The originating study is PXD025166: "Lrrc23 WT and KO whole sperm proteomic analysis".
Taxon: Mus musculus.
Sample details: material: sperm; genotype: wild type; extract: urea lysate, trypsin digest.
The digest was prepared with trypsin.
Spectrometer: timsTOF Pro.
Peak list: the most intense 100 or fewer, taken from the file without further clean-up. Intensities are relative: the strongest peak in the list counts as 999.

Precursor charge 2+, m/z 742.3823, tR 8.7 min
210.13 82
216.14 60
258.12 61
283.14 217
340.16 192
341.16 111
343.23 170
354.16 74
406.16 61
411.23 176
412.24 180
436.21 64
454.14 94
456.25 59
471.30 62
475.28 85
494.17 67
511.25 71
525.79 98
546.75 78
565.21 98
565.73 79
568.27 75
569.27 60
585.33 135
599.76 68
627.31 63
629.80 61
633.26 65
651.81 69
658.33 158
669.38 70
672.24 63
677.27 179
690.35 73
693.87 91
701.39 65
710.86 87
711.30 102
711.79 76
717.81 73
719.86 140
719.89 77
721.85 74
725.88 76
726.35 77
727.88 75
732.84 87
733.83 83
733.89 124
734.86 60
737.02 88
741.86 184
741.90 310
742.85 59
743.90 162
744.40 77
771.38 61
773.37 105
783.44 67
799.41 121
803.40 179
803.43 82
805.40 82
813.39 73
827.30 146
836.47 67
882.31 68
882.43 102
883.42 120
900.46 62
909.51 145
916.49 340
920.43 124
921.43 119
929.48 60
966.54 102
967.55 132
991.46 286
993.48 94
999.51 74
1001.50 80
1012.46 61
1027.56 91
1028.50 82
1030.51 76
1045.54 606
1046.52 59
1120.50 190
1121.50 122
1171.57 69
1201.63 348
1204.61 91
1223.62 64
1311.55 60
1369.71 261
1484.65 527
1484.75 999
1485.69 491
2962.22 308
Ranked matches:
#1 [Carbamidomethyl]-GPAGVELNSMQPVK | 90%
Elemental formula: C63H106N18O21S
Theoretical neutral mass: 1482.7501 Da
Bonds covered: 8 of 13
Neutral mass: 1482.750 Da
Residues the ladder does not order: P2-A3, N8-S9, M10-Q11, P12-K14
Annotation: 283.14 b_3; 340.16 b_4; 343.23 y_3; 456.25 internal VELN; 568.27 b_6; 803.40 y_7; 882.43 b_9; 916.49 y_8; 1028.50 y_9-NH3; 1045.54 y_9; 1201.63 y_11; 1369.71 y_13